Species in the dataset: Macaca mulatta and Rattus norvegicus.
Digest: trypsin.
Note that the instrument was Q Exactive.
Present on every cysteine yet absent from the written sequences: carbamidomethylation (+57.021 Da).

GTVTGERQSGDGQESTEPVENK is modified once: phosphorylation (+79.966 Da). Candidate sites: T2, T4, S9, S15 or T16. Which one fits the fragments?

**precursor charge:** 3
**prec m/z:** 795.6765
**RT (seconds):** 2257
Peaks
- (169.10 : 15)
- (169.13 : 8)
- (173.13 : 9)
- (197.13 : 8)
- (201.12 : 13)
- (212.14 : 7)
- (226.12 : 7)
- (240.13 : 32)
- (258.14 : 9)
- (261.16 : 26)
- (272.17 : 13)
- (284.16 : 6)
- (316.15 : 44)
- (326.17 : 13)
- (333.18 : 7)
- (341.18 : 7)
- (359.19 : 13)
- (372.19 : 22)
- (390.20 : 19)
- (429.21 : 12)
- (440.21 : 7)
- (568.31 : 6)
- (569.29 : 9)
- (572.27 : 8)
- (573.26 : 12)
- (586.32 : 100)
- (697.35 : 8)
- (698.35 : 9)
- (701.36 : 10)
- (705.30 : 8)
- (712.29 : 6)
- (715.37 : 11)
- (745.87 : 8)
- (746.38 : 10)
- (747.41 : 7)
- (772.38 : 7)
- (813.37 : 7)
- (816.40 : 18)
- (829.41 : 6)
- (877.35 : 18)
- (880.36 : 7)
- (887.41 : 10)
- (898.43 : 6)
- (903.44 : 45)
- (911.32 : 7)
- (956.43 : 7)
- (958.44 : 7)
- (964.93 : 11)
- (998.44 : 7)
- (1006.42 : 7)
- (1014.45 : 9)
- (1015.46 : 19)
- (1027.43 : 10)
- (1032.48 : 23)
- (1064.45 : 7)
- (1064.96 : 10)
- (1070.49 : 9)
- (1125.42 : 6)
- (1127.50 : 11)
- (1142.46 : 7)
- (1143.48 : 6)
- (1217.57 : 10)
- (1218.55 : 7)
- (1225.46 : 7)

S9 accounts for b4+ at 359.19, b7+ at 701.36 and b8+ at 829.41, which T4 cannot do. Fits S9, not S15: y8+ at 903.44, y9+ at 1032.48 and y11+ at 1217.57. Judged by b3+ at 258.14, b4+ at 359.19 and b7+ at 701.36, the fit is to S9 and not to T2. The modification is assigned to S9: GTVTGERQS[Phospho]GDGQESTEPVENK.

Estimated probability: 99%
Fragment ions:
169.13	int PV-CO
173.13	int TV-CO
197.13	int PV
201.12	int TV
240.13	b3-H2O+
258.14	b3+
261.16	y2+
326.17	int EPV
341.18	b4-H2O+
359.19	b4+
372.19	y3-H2O+
390.20	y3+
440.21	int PVEN
568.31	y5-H2O+
569.29	y5-NH3+
586.32	y5+
697.35	y6-H2O+
701.36	b7+
715.37	y6+
816.40	y7+
829.41	b8+
898.43	b9-H3PO4+
903.44	y8+
964.93	y18-H3PO4++
1015.46	y9-NH3+
1032.48	y9+
1064.45	y19++
1070.49	b11-H3PO4+
1127.50	b12-H3PO4+
1217.57	y11+